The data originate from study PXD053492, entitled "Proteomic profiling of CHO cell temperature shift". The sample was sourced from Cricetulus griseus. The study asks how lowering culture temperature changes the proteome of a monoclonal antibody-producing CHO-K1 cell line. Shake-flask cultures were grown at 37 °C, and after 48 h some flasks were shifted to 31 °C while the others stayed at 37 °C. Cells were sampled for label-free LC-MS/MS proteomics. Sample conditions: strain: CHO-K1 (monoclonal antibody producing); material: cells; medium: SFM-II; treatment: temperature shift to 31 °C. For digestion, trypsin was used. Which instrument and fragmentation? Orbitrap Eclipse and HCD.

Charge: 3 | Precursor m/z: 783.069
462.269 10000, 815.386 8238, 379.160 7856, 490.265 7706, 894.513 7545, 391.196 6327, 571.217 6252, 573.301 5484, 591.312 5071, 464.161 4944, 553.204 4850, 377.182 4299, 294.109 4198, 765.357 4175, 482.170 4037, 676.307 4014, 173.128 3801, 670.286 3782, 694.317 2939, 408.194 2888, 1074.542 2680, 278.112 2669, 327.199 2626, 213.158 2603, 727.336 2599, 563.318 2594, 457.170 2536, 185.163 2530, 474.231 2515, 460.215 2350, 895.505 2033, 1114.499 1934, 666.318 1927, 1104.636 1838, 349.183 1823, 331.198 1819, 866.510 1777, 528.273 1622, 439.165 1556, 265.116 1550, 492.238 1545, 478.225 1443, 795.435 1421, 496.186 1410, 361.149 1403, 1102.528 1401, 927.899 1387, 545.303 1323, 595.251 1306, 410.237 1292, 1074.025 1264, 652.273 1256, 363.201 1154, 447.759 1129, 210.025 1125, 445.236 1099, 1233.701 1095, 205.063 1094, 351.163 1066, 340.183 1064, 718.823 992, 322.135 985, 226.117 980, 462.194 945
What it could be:
1) TVNVRPQVPLEGNQPQEDAQK (fairly high, 90%)
Intensity explained: 21% | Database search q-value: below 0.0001 | From protein: Small ribosomal subunit protein mS23 (Mrps23, G3H1E0) | Protein positions: 140-160 | Species: Cricetulus griseus
Fragment annotation:
462.269 10000 = unknown, 815.386 8238 = y(7), 379.160 7856 = unknown, 490.265 7706 = unknown, 894.513 7545 = b(8), 391.196 6327 = unknown, 571.217 6252 = unknown, 573.301 5484 = unknown, 591.312 5071 = unknown, 464.161 4944 = unknown, 553.204 4850 = unknown, 377.182 4299 = unknown, 294.109 4198 = unknown, 765.357 4175 = unknown, 482.170 4037 = unknown, 676.307 4014 = unknown, 173.128 3801 = a(2), 670.286 3782 = unknown, 694.317 2939 = unknown, 408.194 2888 = y(7)²⁺, 1074.542 2680 = unknown, 278.112 2669 = unknown, 327.199 2626 = unknown, 213.158 2603 = unknown, 727.336 2599 = y(13)²⁺, 563.318 2594 = unknown, 457.170 2536 = unknown, 185.163 2530 = unknown, 474.231 2515 = unknown, 460.215 2350 = unknown, 895.505 2033 = unknown, 1114.499 1934 = y(10), 666.318 1927 = unknown, 1104.636 1838 = b(10), 349.183 1823 = unknown, 331.198 1819 = unknown, 866.510 1777 = a(8), 528.273 1622 = unknown, 439.165 1556 = unknown, 265.116 1550 = unknown, 492.238 1545 = unknown, 478.225 1443 = unknown, 795.435 1421 = b(7), 496.186 1410 = unknown, 361.149 1403 = unknown, 1102.528 1401 = unknown, 927.899 1387 = unknown, 545.303 1323 = unknown, 595.251 1306 = unknown, 410.237 1292 = unknown, 1074.025 1264 = y(19)²⁺, 652.273 1256 = unknown, 363.201 1154 = unknown, 447.759 1129 = b(8)²⁺, 210.025 1125 = unknown, 445.236 1099 = unknown, 1233.701 1095 = b(11), 205.063 1094 = unknown, 351.163 1066 = y(6)-NH3²⁺, 340.183 1064 = unknown, 718.823 992 = y(13)-NH3²⁺, 322.135 985 = unknown, 226.117 980 = unknown, 462.194 945 = unknown